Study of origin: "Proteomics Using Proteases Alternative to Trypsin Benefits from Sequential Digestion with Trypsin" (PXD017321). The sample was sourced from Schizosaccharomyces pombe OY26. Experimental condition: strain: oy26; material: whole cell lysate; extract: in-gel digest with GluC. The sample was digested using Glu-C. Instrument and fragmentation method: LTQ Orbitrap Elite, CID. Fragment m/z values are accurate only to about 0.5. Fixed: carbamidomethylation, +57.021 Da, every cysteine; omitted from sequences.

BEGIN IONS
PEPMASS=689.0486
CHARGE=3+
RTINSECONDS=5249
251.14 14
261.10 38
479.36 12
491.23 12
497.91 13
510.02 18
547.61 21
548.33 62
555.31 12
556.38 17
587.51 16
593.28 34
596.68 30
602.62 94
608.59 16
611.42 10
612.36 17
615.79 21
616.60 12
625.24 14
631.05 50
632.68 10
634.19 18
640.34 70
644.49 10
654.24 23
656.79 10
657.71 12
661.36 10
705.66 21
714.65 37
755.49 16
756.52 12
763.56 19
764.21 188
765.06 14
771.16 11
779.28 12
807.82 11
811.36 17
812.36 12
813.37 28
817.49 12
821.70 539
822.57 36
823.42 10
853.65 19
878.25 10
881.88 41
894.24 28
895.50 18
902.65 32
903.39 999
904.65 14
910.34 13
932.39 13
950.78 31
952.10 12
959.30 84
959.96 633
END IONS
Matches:
1. KKIQIAKALDNFGVDYIE, probability 0.99
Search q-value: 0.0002; Protein match: Homocitrate synthase, mitochondrial (lys4, Q9Y823); Protein's organism: Schizosaccharomyces pombe; Measured neutral mass: 2064.124 Da
Interpreted peaks:
m/z 903.39: b16(2+)
m/z 959.96: b17(2+)
m/z 821.70: b15(2+)
m/z 764.21: b14(2+)
m/z 602.62: b16(3+)
m/z 261.10: y2
m/z 714.65: b13(2+)
m/z 950.78: b17-18(2+)
m/z 705.66: b13-18(2+)